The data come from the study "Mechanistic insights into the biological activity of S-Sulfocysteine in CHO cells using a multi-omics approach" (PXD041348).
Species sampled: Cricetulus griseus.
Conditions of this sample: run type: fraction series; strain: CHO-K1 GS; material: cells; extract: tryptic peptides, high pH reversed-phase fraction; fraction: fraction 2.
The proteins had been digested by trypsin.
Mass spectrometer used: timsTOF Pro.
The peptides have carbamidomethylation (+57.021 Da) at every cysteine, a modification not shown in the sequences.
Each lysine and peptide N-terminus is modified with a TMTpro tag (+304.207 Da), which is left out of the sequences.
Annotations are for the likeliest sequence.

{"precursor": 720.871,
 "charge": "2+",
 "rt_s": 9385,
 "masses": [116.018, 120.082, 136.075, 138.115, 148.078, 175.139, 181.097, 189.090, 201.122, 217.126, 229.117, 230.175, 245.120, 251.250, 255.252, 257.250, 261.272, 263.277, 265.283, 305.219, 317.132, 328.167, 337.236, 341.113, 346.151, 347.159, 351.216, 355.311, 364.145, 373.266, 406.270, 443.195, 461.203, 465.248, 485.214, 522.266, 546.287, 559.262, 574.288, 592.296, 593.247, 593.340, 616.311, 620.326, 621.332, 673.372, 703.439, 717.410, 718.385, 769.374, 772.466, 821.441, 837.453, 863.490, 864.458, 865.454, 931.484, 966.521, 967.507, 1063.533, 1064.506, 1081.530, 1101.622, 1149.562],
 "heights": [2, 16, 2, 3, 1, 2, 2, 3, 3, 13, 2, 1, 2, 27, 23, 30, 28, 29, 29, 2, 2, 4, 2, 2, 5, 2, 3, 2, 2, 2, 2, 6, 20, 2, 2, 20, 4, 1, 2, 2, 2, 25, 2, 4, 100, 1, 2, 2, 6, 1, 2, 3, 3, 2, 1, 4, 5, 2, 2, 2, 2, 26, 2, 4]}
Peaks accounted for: 621.332 -> b3; 1081.530 -> b7; 593.340 -> a3; 522.266 -> b2; 461.203 -> internal PFTD; 120.082 -> imm. F; 718.385 -> b4; 865.454 -> b5; 465.248 -> b1; 229.117 -> y2-18; 574.288 -> internal PFTDL; 1063.533 -> b7-18
Match: CGVPFTDLLD (secure, 99%)
PTMs: only the fixed ones
Chemical formula: C58[13C]7H102N12[15N]2O20S
Calculated monoisotopic mass: 1439.7291 Da
Intensity explained: 44%
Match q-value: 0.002
Measured neutral mass: 1439.727 Da
Specificity: one end was not made by the enzyme
Stretches of unproven order: T6-D7, L8-D10